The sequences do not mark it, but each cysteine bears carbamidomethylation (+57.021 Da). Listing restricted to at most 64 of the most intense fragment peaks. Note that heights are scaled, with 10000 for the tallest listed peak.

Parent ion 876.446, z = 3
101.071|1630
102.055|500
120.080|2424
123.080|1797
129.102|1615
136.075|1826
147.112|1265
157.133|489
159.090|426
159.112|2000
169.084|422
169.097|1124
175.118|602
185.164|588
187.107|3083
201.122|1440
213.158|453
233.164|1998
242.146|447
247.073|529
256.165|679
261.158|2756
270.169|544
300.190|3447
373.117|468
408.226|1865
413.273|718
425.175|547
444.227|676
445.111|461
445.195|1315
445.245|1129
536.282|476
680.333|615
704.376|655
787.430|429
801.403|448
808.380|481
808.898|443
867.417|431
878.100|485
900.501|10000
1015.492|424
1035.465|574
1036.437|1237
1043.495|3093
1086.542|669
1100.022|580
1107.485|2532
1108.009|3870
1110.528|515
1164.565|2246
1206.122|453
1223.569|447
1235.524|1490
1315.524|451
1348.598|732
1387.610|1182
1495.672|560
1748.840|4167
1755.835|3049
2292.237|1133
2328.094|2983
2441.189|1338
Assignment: SVILEGDQEHSYGAQIPVDLSELK
Reliability: good
Modifications: none
Elemental formula: C115H183N29O41
Calculated monoisotopic mass: 2626.3126 Da
Explained intensity: 51%
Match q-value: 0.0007
Protein match: DNA polymerase alpha subunit B (Pola2, P33611)
Position in protein: 269-292
Species: Mus musculus
Observed mass: 2626.316 Da
Fragment ions: [(101.071, "immonium Q"), (102.055, "immonium E"), (129.102, "y1-18"), (136.075, "immonium Y"), (147.112, "y1"), (159.112, "a2"), (169.097, "b2-18"), (185.164, "internal VI-28"), (187.107, "b2"), (201.122, "internal LS"), (213.158, "internal VI"), (242.146, "internal QI"), (300.190, "b3"), (413.273, "b4"), (704.376, "y6"), (900.501, "y8"), (1043.495, "y19^2"), (1108.009, "y20^2"), (1164.565, "y21^2"), (2328.094, "y21"), (2441.189, "y22")]

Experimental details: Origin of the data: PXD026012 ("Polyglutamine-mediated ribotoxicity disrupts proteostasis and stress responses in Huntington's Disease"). The study's record names Homo sapiens and Mus musculus. Conditions of this sample: method: HCD, Orbitrap MS/MS peak list (MaxQuant). Proteolysis: trypsin. Charge deconvolution was applied to those fragments whose charge was readable.